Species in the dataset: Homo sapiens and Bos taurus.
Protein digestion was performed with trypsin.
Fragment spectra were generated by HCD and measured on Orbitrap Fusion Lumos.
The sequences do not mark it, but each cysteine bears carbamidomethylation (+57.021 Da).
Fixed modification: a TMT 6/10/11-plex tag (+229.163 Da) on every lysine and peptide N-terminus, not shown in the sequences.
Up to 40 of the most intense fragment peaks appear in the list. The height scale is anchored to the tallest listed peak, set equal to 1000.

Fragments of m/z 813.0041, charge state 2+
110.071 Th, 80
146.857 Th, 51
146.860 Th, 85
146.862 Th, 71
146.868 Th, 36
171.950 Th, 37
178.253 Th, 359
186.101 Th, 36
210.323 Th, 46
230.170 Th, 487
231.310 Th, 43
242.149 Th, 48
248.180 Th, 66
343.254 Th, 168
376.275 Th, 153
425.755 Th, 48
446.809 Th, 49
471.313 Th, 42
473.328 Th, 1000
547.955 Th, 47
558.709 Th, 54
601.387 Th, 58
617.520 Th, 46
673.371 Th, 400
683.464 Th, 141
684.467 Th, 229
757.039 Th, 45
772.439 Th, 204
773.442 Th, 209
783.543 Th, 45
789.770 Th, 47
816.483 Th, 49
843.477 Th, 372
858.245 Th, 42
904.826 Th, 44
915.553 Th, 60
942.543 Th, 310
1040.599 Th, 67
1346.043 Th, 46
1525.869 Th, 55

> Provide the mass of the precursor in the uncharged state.
(m/z − 1.00728) × 2 = 1623.994 Da.

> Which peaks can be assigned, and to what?
230.170 = intact tag | 343.254 = b_1 | 376.275 = y_1 | 471.313 = b_2 | 473.328 = y_2 | 673.371 = b_4 | 683.464 = y_4 | 772.439 = b_5 | 843.477 = b_6 | 942.543 = b_7

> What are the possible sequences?
1. LQSDVAVPIPK	very high